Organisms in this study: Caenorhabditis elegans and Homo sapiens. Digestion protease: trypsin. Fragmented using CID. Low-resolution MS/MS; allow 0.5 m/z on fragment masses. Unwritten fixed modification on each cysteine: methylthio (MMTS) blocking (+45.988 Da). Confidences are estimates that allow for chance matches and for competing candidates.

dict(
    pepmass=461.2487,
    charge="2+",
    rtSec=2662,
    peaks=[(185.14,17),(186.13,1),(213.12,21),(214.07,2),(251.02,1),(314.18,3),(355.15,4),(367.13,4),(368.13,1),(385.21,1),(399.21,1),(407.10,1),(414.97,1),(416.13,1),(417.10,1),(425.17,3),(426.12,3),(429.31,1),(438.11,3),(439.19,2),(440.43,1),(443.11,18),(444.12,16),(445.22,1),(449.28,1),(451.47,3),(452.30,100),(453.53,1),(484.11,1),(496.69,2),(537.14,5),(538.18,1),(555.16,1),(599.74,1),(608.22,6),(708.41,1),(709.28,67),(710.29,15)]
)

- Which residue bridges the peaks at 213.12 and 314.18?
  They sit 101.06 apart, and that matches threonine (T) (residue mass 101.05).

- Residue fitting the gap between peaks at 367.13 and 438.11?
  Gap: 70.98 | Match: alanine (A) | Residue mass: 71.04

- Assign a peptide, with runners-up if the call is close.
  {"LVTAVACAK": 0.99}

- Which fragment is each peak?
  a2+ = 185.14, b2+ = 213.12, b3+ = 314.18, y7++ = 355.15, y3+ = 367.13, y3+ isotope = 368.13, y4+ = 438.11, parent-H2O++ = 452.30, y6+ = 608.22, y7+ = 709.28, y7+ isotope = 710.29

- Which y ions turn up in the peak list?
  y3, y4, y6 and y7.

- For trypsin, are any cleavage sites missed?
  Missed cleavages: none.

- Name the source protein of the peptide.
  Probable methylcrotonoyl-CoA carboxylase beta chain, mitochondrial (mccc-2, P34385, Caenorhabditis elegans), residues 470 to 478.